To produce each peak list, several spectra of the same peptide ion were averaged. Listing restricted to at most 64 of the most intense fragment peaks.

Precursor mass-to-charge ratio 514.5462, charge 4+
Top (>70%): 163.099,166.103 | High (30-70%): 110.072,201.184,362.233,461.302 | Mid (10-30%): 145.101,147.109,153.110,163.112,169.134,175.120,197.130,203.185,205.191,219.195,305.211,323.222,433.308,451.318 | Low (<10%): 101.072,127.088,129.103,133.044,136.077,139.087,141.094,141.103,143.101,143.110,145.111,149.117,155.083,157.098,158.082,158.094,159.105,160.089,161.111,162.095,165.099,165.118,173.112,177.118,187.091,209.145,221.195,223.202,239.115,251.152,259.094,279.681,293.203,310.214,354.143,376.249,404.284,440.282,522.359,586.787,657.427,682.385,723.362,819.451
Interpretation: (+304.21)-GVPVILHTDHC(+57.02)AK(+304.21) (prob. 99%)
Chemical formula: C77[13C]14H151N25[15N]2O24S
Calculated mass: 2054.1556 Da
Explained intensity: 28%
Bonds covered: 8 of 12
Species: Escherichia coli
Order taken from the database: P3-V4, H7-D9
Ions assigned:
451.318,y1
522.359,y2
682.385,y3
819.451,y4
586.787,y7++
362.233,b1
461.302,b2
657.427,b4
433.308,a2
310.214,internal PVI
354.143,internal HTD
110.072,imm(H)
133.044,imm(C(cam))
305.211,tag ion

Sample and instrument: The material is from Escherichia coli. Fragmentation used: HCD.